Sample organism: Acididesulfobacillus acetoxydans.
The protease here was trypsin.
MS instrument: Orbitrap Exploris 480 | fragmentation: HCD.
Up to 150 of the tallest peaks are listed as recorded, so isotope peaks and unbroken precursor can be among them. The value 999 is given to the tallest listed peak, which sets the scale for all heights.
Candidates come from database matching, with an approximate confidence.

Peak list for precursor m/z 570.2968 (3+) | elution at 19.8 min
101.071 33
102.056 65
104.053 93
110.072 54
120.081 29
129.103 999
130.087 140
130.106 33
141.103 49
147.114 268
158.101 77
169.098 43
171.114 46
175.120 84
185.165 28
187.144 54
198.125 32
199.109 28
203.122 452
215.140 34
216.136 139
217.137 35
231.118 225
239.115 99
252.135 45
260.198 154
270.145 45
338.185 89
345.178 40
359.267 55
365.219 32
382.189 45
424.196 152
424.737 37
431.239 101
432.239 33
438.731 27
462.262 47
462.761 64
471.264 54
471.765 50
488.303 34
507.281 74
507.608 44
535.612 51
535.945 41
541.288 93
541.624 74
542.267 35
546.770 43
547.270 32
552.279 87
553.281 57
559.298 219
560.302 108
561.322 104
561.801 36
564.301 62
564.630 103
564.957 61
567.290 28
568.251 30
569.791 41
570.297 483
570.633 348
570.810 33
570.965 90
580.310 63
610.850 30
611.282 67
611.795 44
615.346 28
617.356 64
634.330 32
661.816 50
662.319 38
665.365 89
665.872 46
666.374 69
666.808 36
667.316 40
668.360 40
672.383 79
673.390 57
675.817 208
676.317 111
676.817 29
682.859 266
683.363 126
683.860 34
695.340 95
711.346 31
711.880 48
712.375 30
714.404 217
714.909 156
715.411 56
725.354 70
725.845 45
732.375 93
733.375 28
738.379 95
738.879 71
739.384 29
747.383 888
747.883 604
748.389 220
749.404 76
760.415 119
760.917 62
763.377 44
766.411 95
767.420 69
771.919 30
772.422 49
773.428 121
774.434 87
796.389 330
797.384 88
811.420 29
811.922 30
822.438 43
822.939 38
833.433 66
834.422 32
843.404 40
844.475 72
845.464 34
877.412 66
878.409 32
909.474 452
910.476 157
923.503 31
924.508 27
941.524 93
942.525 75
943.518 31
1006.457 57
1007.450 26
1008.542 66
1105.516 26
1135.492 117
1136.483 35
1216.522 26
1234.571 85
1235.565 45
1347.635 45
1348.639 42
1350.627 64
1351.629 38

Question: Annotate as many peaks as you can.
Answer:
129.103  y1-H2O
747.383  y12 2+
747.883  y12 2+ iso1
570.297  precursor 3+
570.633  precursor 3+ iso1
147.114  y1
682.859  y11 2+
748.389  y12 2+ iso2
675.817  b11 2+
260.198  y2
130.087  y1-NH3
216.136  b2
683.363  y11 2+ iso1
676.317  b11 2+ iso1
561.322  int. KEFR
564.630  precursor-NH3 3+
738.379  y12-H2O 2+
541.288  y13 3+
732.375  y6
570.965  precursor 3+ iso2
541.624  y13 3+ iso1
738.879  y12-H2O 2+ iso1
725.354  b12 2+
833.433  y7
102.056  Imm-E
617.356  y5
1350.627  b11
564.301  precursor-H2O 3+
359.267  y3
382.189  b6 2+
763.377  b6
546.770  b9 2+
345.178  b3
1351.629  b11 iso1
666.808  b11-H2O 2+
217.137  b2 iso1
683.860  y11 2+ iso2
130.106  y1-H2O iso1
547.270  b9 2+ iso1
198.125  b2-H2O
811.922  y13 2+ iso1
120.081  Imm-F
676.817  b11 2+ iso2
739.384  y12-H2O 2+ iso2
811.420  y13 2+
199.109  b2-NH3
733.375  y6 iso1
438.731  b7 2+

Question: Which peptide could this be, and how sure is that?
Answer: SKEFRDLTDEEVLK - 99%
Looks chimeric with: THVVDLTPATIQANAR (3+, m/z 569.65): y1 175.120, b2 239.115, b3 338.185, y4 431.239, b5 552.279, y5 559.298, b6 665.365, y6 672.383, b7 766.411, y7 773.428, y9 941.524